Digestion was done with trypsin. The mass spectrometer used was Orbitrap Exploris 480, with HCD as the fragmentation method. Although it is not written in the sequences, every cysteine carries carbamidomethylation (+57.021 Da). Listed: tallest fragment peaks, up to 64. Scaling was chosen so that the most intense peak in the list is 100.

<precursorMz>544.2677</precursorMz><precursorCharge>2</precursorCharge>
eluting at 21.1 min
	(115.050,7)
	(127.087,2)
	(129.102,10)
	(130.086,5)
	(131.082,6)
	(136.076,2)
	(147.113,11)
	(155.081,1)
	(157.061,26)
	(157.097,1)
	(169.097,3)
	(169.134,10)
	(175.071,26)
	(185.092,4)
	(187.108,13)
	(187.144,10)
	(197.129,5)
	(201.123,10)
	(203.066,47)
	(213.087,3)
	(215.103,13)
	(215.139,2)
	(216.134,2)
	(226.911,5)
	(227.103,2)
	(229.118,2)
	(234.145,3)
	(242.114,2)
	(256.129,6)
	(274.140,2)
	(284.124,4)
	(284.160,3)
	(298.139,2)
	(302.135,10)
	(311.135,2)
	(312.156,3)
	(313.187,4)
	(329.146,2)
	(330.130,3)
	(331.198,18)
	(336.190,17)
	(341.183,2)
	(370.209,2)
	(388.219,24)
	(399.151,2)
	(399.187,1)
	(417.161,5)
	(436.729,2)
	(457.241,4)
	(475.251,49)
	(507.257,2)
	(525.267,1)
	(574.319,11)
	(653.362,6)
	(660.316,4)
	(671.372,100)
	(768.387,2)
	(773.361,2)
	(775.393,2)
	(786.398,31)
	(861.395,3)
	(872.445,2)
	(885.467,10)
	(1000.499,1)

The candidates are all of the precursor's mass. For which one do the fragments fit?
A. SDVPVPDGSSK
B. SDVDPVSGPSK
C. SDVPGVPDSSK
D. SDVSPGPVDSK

Option B, SDVDPVSGPSK. The matched b and y ions number 8 for A, 14 for B, 8 for C and 7 for D.

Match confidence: 0.99
Ion assignments: y1 = 147.11 | y2 = 234.15 | y3 = 331.20 | y4 = 388.22 | y5 = 475.25 | y6 = 574.32 | y7 = 671.37 | y7++ = 336.19 | y8 = 786.40 | y9 = 885.47 | y10 = 1000.50 | b2 = 203.07 | b3 = 302.14 | b4 = 417.16 | y1-H2O = 129.10 | y1-NH3 = 130.09 | y2-H2O = 216.13 | y3-H2O = 313.19 | y4-H2O = 370.21 | y5-H2O = 457.24 | y7-H2O = 653.36 | y8-H2O = 768.39 | b3-H2O = 284.12 | b4-H2O = 399.15 | a2 = 175.07 | a3 = 274.14 | internal GP-CO = 127.09 | internal GP = 155.08 | internal PS-CO = 157.10 | internal VS-H2O = 169.10 | internal PV-CO = 169.13 | internal PS = 185.09 | internal VS = 187.11 | internal PV = 197.13 | internal DP = 213.09 | internal DV = 215.10 | internal SGP = 242.11 | internal PVS = 284.16 | internal VDP = 312.16 | internal SGPS = 329.15 | internal DVD = 330.13 | internal PVSG = 341.18 | internal DPVS = 399.19 | internal PVSGPS = 525.27